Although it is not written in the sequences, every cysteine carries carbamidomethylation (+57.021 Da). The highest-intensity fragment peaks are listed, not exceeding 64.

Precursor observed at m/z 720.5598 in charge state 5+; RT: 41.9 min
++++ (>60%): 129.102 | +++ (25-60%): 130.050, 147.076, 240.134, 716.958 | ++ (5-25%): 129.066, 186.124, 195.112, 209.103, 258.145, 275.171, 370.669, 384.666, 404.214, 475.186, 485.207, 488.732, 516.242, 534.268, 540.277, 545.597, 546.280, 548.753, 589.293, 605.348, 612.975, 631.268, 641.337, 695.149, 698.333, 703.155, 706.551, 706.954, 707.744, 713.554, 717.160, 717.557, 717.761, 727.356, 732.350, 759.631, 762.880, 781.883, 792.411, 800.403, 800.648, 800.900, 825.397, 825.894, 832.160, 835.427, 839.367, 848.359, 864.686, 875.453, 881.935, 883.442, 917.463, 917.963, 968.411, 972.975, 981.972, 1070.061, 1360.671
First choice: AGSGKN(deam)DHAEKVAEKLEALSVKEETKEDAEEKQ
Assignment confidence: 0.99
Formula: C150H248N42O60; Calculated mass: 3597.7646 Da; Mass error: -0.5 ppm; Share of listed intensity explained: 51%; Bonds covered: 19 of 32
Peak labels: 147.076 = y1; 275.171 = y2; 404.214 = y3; 848.359 = y7; 488.732 = y8^2; 732.350 = y12^2; 781.883 = y13^2; 825.397 = y14^2; 881.935 = y15^2; 917.463 = y16^2; 981.972 = y17^2; 129.066 = b2; 516.242 = b6; 631.268 = b7; 384.666 = b8^2; 839.367 = b9; 968.411 = b10; 548.753 = b11^2; 698.333 = b14^2; 546.280 = b16^3; 883.442 = b17^2; 589.293 = b17^3; 612.975 = b18^3; 130.050 = y1-NH3; 258.145 = y2-NH3; 972.975 = y17-H2O^2; 716.958 = prec-H2O^5; 717.160 = prec-NH3^5; 186.124 = int GK; 209.103 = int HA; 917.963 = y16^2 M+1

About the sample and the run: Source organism: Homo sapiens. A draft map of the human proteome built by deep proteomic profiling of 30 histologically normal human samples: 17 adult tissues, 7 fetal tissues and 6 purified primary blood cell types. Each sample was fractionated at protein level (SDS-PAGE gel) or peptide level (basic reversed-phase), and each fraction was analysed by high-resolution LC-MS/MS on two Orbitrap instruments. Sample conditions: clinical group: histologically normal; time: fetal; material: ovary; extract: basic reversed-phase peptide fractionation; method: basic reversed-phase fractionation, LTQ Orbitrap Elite; fraction: 13. Fragmentation was done with HCD.